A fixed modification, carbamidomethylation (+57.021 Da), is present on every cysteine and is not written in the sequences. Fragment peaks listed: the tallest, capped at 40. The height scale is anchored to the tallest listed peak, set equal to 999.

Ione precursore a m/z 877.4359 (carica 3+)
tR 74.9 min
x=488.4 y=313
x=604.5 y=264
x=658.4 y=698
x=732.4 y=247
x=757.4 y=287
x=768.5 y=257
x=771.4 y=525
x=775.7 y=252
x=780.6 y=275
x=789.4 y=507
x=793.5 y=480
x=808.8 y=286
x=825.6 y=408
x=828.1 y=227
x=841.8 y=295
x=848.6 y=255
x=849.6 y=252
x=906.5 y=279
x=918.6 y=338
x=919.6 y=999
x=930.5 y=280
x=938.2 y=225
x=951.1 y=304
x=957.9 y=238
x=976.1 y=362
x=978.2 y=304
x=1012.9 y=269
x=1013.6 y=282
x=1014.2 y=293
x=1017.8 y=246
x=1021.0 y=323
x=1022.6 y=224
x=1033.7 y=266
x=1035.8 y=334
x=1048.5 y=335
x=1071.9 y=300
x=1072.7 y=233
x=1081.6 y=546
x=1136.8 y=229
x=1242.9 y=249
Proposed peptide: TTSADGFILFNSGDGNDFIAVELVK (confidence 90%)
Modifications: none | Elemental formula: C118H180N28O40 | Cleavages seen: 13 of 24 | Order taken from the database: T1-F7, S12-N16, L23-V24
Marked peaks: 919.6 -> y17++, 658.4 -> y6, 771.4 -> y7, 789.4 -> y15++, 793.5 -> b8, 976.1 -> y18++, 918.6 -> y8, 488.4 -> y4, 978.2 -> b19-H2O++, 1071.9 -> b21++, 1013.6 -> b20-H2O++, 930.5 -> b18++, 906.5 -> b9, 780.6 -> y15-H2O++, 1033.7 -> y9, 1242.9 -> b24++, 732.4 -> y14++, 1136.8 -> b22++, 1022.6 -> b20++

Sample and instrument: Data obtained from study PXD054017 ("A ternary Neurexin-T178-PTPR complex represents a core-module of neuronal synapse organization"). The study covers Mus musculus and Rattus norvegicus. The sample: material: brain membrane fraction; treatment: affinity purification with anti-NRX3; method: Orbitrap Elite, CID top10. Cleaved with trypsin. MS2 fragmentation method: CID. Fragment tolerance: 0.5 m/z.